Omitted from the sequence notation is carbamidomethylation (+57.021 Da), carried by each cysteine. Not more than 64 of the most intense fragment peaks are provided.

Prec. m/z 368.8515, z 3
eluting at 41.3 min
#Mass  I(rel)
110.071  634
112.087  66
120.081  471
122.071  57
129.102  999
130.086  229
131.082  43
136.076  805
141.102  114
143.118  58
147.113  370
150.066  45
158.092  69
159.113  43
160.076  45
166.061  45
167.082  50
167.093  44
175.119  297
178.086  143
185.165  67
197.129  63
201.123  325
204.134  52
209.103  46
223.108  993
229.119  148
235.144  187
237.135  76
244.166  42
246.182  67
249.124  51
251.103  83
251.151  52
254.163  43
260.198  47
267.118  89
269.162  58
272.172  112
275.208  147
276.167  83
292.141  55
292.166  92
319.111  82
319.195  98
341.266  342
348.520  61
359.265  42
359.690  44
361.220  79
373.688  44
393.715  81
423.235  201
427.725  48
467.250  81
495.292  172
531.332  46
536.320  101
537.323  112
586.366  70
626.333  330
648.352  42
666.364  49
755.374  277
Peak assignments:
147.113,y1 +K
275.208,y2 +K
495.292,y4 +GY
626.333,y5 +M
755.374,y6 +E
427.725,y7++ +V
251.103,b2 +SY
129.102,y1-H2O
130.086,y1-NH3
223.108,a2
136.076,immonium Y
Ranking:
  SYVEMGYKK (prob. 99%)
Mods: none
Theoretical neutral mass: 1103.5321 Da
Precursor error: +0.5 ppm
Bonds covered: 6 of 8
Neutral mass: 1103.533 Da
Termini: one end was not made by the enzyme
Residues the ladder does not order: S1-Y2, G6-Y7

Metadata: Protein cleavage by trypsin. Setup: Orbitrap Exploris 480, HCD.